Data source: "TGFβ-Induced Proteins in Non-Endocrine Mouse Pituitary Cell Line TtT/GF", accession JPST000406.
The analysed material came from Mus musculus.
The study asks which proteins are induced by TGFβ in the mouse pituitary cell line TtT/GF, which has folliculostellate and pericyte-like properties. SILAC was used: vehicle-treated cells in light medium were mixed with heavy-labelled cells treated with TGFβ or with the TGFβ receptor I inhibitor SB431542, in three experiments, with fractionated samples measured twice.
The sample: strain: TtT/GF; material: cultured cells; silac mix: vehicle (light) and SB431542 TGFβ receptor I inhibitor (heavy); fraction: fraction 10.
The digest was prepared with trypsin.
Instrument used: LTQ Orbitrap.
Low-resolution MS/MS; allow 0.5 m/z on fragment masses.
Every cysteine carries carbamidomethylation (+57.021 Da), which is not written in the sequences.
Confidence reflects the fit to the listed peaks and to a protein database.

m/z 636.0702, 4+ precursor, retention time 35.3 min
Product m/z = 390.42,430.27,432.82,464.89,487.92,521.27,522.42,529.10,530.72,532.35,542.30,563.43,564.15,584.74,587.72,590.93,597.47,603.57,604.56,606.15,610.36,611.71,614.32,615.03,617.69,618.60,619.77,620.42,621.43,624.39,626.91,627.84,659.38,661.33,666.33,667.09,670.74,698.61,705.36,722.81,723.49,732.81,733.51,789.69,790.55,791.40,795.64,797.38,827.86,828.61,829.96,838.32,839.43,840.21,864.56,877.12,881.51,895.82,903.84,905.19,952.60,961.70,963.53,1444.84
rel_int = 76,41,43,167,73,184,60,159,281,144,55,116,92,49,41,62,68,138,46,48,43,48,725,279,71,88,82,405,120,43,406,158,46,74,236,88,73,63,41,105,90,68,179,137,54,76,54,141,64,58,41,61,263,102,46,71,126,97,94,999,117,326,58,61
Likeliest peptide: R[+6.0201]PTCVIMVK[+6.0201]PHEEYQETYDK[+6.0201]
ID confidence: 99%
Modified residues: a heavy SILAC label on R1, a heavy SILAC label on K9 and a heavy SILAC label on K20 | Molecular formula: C92[13C]18H171N29O35S2 | Calculated monoisotopic mass: 2540.2538 Da | Share of listed intensity explained: 44% | Bonds covered: 11 of 19 | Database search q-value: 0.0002 | Protein's organism: Mus musculus | Neutral mass: 2540.252 Da | Residues whose order the peaks leave open: R1-C4, P10-E13, T17-D19
Peak annotations:
- y4, 532.35
- y5, 661.33
- y7, 952.60
- y11, 1444.84
- y11++, 722.81
- y13++, 839.43
- y14++, 905.19
- y15++, 961.70
- b4, 521.27
- b5, 620.42
- b6, 733.51
- b7, 864.56
- b7++, 432.82
- b8, 963.53
- b13++, 795.64
- b13+++, 530.72
- b14++, 877.12
- b19+++, 797.38
- b4 isotope, 522.42
- b5 isotope, 621.43